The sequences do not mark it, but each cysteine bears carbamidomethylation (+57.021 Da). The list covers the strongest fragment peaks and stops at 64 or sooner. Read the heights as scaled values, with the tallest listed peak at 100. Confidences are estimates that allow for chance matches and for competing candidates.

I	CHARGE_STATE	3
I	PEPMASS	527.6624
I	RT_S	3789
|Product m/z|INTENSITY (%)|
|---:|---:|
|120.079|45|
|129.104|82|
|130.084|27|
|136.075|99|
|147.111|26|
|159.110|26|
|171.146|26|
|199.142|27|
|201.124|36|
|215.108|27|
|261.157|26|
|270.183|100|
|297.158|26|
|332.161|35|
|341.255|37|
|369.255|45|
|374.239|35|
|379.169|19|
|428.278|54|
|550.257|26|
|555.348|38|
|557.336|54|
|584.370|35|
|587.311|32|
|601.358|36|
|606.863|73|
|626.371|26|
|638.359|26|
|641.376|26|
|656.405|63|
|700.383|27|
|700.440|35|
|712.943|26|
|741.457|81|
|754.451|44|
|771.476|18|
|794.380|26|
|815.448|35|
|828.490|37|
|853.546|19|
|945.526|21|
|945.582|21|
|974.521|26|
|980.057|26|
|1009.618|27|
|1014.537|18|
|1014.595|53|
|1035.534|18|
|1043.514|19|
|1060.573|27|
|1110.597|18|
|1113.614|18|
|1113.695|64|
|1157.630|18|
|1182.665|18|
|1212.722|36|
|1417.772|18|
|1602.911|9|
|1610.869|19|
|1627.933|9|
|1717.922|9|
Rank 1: VGLVVVDKAVQVLNK
Chance of being right: 0.99
Theoretical neutral mass: 1579.9661 Da; Precursor error: -0.5 ppm; Bond coverage: 12 of 14; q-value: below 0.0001; Residues whose order the peaks leave open: D7-K8, Q11-V12
Marked peaks: 147.111 = y1; 261.157 = y2; 374.239 = y3; 601.358 = y5; 700.440 = y6; 771.476 = y7; 1014.595 = y9; 557.336 = y10^2; 1212.722 = y11; 606.863 = y11^2; 656.405 = y12^2; 712.943 = y13^2; 741.457 = y14^2; 270.183 = b3; 369.255 = b4; 130.084 = y1-17; 754.451 = y7-17; 129.104 = a2; 341.255 = a4

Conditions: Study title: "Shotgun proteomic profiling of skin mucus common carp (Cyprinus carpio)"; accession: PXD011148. The sample originates from Cyprinus carpio. The sample: material: skin mucus; treatment: non-exposed control; group: non-exposed control. The proteins were cleaved with trypsin. Tandem mass spectra were obtained on TripleTOF 5600.